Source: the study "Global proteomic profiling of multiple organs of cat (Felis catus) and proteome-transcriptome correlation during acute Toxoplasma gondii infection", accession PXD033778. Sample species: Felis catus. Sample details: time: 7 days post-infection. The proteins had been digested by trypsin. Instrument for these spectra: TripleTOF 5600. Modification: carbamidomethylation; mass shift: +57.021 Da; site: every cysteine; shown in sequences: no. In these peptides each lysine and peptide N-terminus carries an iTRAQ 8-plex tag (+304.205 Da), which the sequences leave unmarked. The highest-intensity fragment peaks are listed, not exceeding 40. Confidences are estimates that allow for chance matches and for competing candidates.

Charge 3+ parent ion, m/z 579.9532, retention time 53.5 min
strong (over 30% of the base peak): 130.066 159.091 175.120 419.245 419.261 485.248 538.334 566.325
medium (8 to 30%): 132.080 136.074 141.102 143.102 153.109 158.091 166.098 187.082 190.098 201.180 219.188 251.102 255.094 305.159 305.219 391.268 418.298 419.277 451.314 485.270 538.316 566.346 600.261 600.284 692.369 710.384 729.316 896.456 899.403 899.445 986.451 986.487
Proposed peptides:
1) NFWSGLEDYFR (almost certain)
Formula: C75[13C]7H112N19[15N]O22 | Calculated monoisotopic mass: 1736.8465 Da | From protein: VASt domain-containing protein (GRAMD1B, A0ABI7ZGA2) | Protein positions: 677-687 | Species: Felis catus
What each peak is: {"immonium Y": 136.074, "y(1)-NH3": 158.091, "immonium W": 159.091, "y(1)": 175.120, "y(2)-NH3": 305.159, "a(1)": 391.268, "b(1)": 419.261, "y(3)": 485.248, "a(2)": 538.334, "b(2)": 566.325, "y(4)": 600.284, "y(5)": 729.316, "b(5)": 896.456, "y(8)": 986.451}